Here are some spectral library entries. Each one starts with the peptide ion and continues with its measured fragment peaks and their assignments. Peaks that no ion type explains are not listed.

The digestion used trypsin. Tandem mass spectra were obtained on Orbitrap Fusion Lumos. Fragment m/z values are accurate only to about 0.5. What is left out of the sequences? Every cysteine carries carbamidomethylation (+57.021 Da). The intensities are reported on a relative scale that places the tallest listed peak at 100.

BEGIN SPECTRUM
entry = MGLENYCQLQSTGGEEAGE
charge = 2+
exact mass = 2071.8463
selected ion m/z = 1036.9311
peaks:
431.23(42) b4+
545.29(51) b5+
648.34(35) y7+
708.29(58) b6+
749.39(49) y8+
836.37(46) y9+
850.47(42) b7-H2O+
868.49(44) b7+
978.49(55) b8-H2O+
996.56(97) b8+
1109.57(100) b9+
1237.61(67) b10+
1324.66(36) b11+
END SPECTRUM
Estimated confidence: firm

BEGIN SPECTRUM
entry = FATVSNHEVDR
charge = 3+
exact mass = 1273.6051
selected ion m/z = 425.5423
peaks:
175.07(27) y1+
191.17(22) a2+
219.17(14) b2+
328.22(21) y5++
385.25(13) y6++
389.28(23) y3+
428.82(83) y7++
469.43(18) y8-H2O++
478.22(27) y8++
518.27(30) y4+
528.76(48) y9++
555.49(36) y10-H2O++
564.58(40) y10++
655.35(35) y5+
769.53(17) y6+
839.43(15) y7-NH3+
856.42(100) y7+
955.56(22) y8+
END SPECTRUM
Estimated confidence: firm